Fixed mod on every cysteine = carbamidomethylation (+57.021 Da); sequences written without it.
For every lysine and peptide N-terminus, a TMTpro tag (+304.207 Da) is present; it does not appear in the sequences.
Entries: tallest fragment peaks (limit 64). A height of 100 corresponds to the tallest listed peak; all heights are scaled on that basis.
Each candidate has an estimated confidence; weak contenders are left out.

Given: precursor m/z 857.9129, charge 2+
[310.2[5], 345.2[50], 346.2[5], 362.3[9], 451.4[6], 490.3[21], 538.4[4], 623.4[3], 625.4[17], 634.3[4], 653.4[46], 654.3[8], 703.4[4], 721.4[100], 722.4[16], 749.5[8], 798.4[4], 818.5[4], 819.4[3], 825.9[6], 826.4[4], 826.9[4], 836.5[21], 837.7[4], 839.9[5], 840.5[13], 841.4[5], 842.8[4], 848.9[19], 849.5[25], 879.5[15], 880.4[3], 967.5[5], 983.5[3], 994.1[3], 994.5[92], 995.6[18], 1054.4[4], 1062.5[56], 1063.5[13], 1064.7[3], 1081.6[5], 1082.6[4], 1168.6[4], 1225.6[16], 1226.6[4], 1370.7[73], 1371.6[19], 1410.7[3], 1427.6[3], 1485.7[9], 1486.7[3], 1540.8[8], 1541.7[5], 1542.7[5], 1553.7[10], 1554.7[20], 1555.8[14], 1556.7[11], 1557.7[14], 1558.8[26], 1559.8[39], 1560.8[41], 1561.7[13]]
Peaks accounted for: y3 345.2; b1 362.3; b2 490.3; a3 625.4; y6 634.3; b3 653.4; b3 isotope 654.3; y7-18 703.4; y7 721.4; y8-18 818.5; y8 836.5; y8 isotope 837.7; precursor-18^2+ 848.9; b5 879.5; b5 isotope 880.4; b6 994.5; b6 isotope 995.6; y10 1062.5; b7 1081.6; b7 isotope 1082.6; b8 1168.6; y11 1225.6; y11 isotope 1226.6; b10 1370.7; b10 isotope 1371.6; b11-17 1410.7; b11 1427.6; b12 1540.8; b12 isotope 1541.7
Proposed sequence: GQYPEDSSSDGLR - secure, 99%
Mods: only the fixed ones
Formula: C65[13C]7H112N18[15N]2O28
Calculated monoisotopic mass: 1713.8130 Da
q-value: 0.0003
Source protein: Homocysteine-responsive endoplasmic reticulum-resident ubiquitin-like domain member 1 protein (HERPUD1, Q15011)
Position in protein: 114-126
Measured neutral mass: 1713.811 Da

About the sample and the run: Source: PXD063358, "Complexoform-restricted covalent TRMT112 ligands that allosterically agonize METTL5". The sample is from Homo sapiens. The protein sample was treated with trypsin for digestion. Fragmentation was carried out by CID. Expect fragment mass errors of up to 0.5 m/z.